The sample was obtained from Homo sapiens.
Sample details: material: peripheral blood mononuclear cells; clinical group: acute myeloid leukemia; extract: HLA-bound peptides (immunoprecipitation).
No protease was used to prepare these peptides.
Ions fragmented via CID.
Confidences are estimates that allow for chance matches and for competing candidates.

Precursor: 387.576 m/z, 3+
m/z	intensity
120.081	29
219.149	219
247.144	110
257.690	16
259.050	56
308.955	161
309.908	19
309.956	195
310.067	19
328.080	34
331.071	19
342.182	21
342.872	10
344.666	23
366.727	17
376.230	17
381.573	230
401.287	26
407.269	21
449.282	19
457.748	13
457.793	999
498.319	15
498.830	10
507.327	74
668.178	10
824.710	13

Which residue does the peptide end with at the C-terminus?
Leucine or isoleucine, symbol L/I.

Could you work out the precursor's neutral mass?
The calculation (m/z − 1.00728) × 3 returns 1159.706 Da.

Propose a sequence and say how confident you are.
FVTGNKILRI
Estimated confidence: high

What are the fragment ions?
457.79 y8^2
381.57 parent-H2O^3
219.15 a2
247.14 b2
507.33 y9^2
120.08 imm F
401.29 y3
407.27 y7^2
449.28 y8-NH3^2
257.69 y4^2
498.32 y9-H2O^2

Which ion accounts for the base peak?
The signal at m/z 457.793 is annotated y8^2: the last 8 residues (TGNKILRI), charge 2+.

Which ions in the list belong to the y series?
y3, y4, y7, y8 and y9.

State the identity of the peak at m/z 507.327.
Assignment for m/z 507.327: y9^2, i.e. the last 9 residues (VTGNKILRI), charge 2+.